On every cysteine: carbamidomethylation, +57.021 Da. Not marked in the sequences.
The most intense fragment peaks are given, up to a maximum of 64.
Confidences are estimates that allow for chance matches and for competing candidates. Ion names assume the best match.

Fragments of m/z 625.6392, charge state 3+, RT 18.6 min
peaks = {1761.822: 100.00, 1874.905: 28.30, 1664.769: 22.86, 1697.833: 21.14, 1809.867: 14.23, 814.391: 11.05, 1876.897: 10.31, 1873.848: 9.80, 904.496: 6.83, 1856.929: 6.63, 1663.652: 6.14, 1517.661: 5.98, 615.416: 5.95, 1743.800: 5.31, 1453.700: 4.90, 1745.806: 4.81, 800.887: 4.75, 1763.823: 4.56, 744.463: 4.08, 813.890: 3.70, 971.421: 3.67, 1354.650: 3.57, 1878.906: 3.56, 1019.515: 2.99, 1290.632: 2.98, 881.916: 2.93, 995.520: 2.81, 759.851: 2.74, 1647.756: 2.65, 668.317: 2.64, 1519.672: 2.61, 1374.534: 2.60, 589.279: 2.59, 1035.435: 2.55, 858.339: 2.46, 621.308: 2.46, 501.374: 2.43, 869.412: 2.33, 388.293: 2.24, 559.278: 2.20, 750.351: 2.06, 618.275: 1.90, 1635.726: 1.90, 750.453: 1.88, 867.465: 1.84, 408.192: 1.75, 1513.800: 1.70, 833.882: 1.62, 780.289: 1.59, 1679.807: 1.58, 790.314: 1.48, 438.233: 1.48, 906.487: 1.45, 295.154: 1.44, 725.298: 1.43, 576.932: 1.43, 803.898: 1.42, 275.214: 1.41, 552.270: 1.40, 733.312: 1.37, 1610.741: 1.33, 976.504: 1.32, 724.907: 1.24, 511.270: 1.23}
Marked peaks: 388.29 y3 | 501.37 y4 | 615.42 y5 | 744.46 y6 | 904.50 y7 | 1019.52 y8 | 1354.65 y11 | 1664.77 y13 | 1761.82 y14 | 668.32 b5 | 971.42 b8 | 1374.53 b11 | 552.27 y9-NH3²⁺ | 1290.63 y11-CH4SO | 1453.70 y12-CH4SO | 750.35 y12-H2O²⁺ | 1647.76 y13-NH3 | 1697.83 y14-CH4SO | 1743.80 y14-H2O | 1874.91 p | 408.19 internal PFY
Ranking:
- IPFYM[Oxidation]STDCENLLKK (confidence 99%)
PTMs: oxidation on M5
Chemical formula: C83H131N19O26S2
Mass error: +0.2 ppm
Share of listed intensity explained: 62%
Observed mass: 1873.896 Da
Residues whose order the peaks leave open: F3-Y4, S6-T7, L13-K15

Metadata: The sample derives from Mus musculus. The sample: extract: BONCAT-labelled protein enrichment (DBCO beads). The peptides result from digestion with trypsin. Instrument for these spectra: timsTOF Pro.